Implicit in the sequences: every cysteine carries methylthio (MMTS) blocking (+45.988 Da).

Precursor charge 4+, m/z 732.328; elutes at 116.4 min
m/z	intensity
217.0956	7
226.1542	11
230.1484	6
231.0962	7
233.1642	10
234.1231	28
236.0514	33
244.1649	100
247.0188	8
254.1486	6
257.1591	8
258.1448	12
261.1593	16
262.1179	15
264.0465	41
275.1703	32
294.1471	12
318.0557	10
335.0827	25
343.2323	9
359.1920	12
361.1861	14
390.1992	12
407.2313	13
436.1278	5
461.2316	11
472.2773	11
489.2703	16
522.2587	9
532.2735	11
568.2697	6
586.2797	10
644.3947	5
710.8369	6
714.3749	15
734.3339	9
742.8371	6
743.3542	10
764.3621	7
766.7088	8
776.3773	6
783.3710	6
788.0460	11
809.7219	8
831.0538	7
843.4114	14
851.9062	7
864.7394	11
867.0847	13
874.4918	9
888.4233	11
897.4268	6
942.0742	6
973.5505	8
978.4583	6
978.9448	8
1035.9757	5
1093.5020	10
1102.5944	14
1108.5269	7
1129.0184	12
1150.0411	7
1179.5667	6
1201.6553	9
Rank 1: NCATEAGFFAIRDDRDHINPDDLM[Oxidation]K, 90%
Elemental formula: C122H188N36O42S3 | Bond coverage: 10 of 24 | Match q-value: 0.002 | Neutral mass: 2925.283 Da
Identified fragments: y2-CH4SO (230.15), a2 (236.05), b2-NH3 (247.02), b2 (264.05), y2 (294.15), b3-NH3 (318.06), b3 (335.08), y3-CH4SO (343.23), y3-NH3 (390.20), y3 (407.23), b4 (436.13), y4 (522.26), y12-CH4SO^2 (710.84), y6 (734.33), y12^2 (742.84), y19^3 (764.36), y20^3 (788.05), y21^3 (831.05), y22^3 (864.74), y23^3 (888.42), y18-H2O^2 (1108.53)

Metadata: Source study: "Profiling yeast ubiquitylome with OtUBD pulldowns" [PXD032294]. Source species: Saccharomyces cerevisiae. Conditions of this sample: material: whole cell lysate, affinity pulldown eluate; medium: YPD; time: mid-exponential phase. Proteins were digested with trypsin. The measurements were made on Q Exactive.